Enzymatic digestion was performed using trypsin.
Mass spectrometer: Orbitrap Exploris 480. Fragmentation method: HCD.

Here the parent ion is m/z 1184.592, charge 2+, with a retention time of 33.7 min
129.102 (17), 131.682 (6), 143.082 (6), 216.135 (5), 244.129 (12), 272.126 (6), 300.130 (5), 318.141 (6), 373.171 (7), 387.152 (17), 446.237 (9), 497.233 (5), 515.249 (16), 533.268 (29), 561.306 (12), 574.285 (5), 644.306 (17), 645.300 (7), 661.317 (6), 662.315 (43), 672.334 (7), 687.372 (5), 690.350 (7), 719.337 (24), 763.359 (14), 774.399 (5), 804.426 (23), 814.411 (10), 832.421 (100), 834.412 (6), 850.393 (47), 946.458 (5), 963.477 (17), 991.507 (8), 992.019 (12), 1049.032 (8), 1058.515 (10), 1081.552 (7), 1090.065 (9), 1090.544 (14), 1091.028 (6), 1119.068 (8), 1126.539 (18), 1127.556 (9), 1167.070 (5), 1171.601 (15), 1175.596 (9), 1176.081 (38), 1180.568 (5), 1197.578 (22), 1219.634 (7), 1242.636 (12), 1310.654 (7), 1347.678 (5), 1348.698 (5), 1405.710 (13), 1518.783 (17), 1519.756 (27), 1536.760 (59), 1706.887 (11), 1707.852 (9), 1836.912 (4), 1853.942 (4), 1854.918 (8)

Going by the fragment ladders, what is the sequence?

Precursor: m/z 1184.592; charge: 2+; neutral mass: 2367.169 Da.

y series, read from the C-terminus, starting from water plus a proton (19.018):
y(n) 318.141: +299.123 = a gap, not read here
y(n) 446.237: +128.096 = K
y(n) 533.268: +87.031 = S
y(n) 763.359: +230.091 = a gap, perhaps E + T, or M + V
y(n) 850.393: +87.034 = S
y(n) 963.477: +113.084 = L/I
y(n) 1126.539: +163.062 = Y
y(n) 1197.578: +71.039 = A
y(n) 1310.654: +113.076 = L/I
y(n) 1536.760: +226.106 = a gap, perhaps E + P
y(n) 1853.942: +317.182 = a gap, not read here
From the last y ion to the whole peptide (MH+): 514.23 = a gap, not read here

b series, read from the N-terminus, starting from a proton (1.007):
b2 143.082: +142.075 = perhaps A + A
b3 272.126: +129.044 = E
b4 387.152: +115.026 = D
b5 515.249: +128.097 = K
b6 662.315: +147.066 = F
b7 719.337: +57.022 = G
b8 832.421: +113.084 = L/I
b10 1058.515: +226.094 = a gap, perhaps E + P
b11 1171.601: +113.086 = L/I
b12 1242.636: +71.035 = A
b13 1405.710: +163.074 = Y
b14 1518.783: +113.073 = L/I

The steps fix <gap 142.075>EDKFGL<gap 226.094>LAYLS<gap 230.091>SK<gap 299.123>, where a mass stands for residues that they leave open. L stands for leucine or isoleucine, which have the same mass.

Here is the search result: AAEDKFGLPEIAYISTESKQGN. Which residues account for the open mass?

142.075: AA, 142.074 by calculation
226.094: PE, 226.095 by calculation
230.091: TE, 230.090 by calculation
299.123: QGN, 299.123 by calculation
Whole peptide: calculated 2367.159 Da, measured 2367.169.

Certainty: 99%
What each peak is:
mz,ion
832.421,b8
1536.760,y14
850.393,y8
662.315,b6
1176.081,precursor-17^2
533.268,y5
719.337,b7
804.426,a8
1197.578,y11
1126.539,y10
1518.783,b14
963.477,y9
644.306,b6-18
387.152,b4
515.249,b5
1171.601,b11
763.359,y7
1405.710,b13
1242.636,b12
244.129,a3
1706.887,b16
1058.515,b10
814.411,b8-18
446.237,y4
1090.065,b20^2
1175.596,precursor-18^2
1049.032,y19^2
991.507,y18^2
1081.552,b20-17^2
1310.654,y12
373.171,int EDK
318.141,y3
143.082,b2
272.126,b3
497.233,b5-18
216.135,int SK
574.285,int PEIAY
946.458,y9-17
687.372,int PEIAYI
300.130,y3-18
1853.942,y17
1836.912,y17-17